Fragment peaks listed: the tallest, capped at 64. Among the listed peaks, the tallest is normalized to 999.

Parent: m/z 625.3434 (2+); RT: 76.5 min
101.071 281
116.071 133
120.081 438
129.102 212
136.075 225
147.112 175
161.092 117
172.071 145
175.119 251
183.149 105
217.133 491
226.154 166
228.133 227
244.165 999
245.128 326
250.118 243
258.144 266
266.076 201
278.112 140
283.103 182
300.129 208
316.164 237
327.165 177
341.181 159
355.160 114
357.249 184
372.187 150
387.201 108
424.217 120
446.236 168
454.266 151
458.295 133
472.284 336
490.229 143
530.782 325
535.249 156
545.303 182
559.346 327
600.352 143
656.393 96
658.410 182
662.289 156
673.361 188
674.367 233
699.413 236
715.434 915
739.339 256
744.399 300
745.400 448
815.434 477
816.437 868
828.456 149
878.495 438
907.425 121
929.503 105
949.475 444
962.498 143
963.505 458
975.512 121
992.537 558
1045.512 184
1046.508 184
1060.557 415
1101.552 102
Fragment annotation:
147.112	y1
244.165	y2
357.249	y3
458.295	y4
559.346	y5
658.410	y6
715.434	y7
878.495	y8
992.537	y9
258.144	b3
372.187	b4
535.249	b5
129.102	y1-H2O
226.154	y2-H2O
975.512	y9-NH3
355.160	b4-NH3
136.075	Y immonium
Assignment: SGINYGVTTLPK - 99%
Elemental formula: C56H92N14O18 | Theoretical neutral mass: 1248.6714 Da | Precursor mass error: +0.7 ppm | Share of listed intensity explained: 32% | Bond coverage: 9 of 11 | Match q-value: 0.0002 | Protein: Maltodextrin-binding protein (VC_A0945, Q9KL05) | Location: 274-285 | Measured neutral mass: 1248.672 Da | Order not fixed by the main ion series: S1-I3

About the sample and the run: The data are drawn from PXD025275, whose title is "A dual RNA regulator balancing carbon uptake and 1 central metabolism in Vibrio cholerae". Organism of origin: Vibrio cholerae O1 biovar El Tor str. N16961. Experimental condition: material: cell lysate immunoprecipitate; genotype: wild type with SPA-tagged vcdP over-expression plasmid; treatment: anti-FLAG pull-down; medium: LB; time: mid-log phase. Protein digestion was performed with trypsin. Instrument: Q Exactive Plus; fragmentation: HCD.